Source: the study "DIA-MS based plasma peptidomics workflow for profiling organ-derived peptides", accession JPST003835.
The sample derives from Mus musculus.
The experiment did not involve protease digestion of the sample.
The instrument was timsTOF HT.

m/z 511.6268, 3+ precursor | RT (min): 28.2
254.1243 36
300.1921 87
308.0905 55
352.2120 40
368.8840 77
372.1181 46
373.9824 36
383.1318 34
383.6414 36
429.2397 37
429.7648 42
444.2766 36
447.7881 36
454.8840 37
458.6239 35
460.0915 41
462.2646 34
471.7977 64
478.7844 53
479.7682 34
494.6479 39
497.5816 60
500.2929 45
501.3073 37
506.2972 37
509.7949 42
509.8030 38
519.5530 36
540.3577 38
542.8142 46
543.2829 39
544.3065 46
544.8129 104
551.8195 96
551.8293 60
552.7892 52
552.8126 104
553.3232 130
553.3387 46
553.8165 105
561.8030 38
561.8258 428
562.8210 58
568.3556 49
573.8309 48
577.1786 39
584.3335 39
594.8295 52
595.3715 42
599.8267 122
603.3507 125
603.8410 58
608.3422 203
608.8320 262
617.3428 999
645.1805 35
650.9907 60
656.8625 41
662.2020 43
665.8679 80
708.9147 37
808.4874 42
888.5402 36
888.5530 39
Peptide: AARLKAYLMSQPLA (high, 90%)
PTMs: none | Formula: C69H117N19O18S | Monoisotopic mass: 1531.8545 Da | Precursor error: +2.7 ppm | Source protein: Betaine--homocysteine S-methyltransferase 1 (Bhmt, O35490) | Taxon: Mus musculus | Precursor neutral mass: 1531.859 Da
Ion assignments: y3 = 300.1921 | b5 = 540.3577 | b8++ = 444.2766 | b9++ = 509.7949 | b11++ = 617.3428 | b12++ = 665.8679 | y10-NH3++ = 552.7892 | b10-H2O++ = 544.3065 | b11-H2O++ = 608.3422 | b11-NH3++ = 608.8320 | b12-H2O++ = 656.8625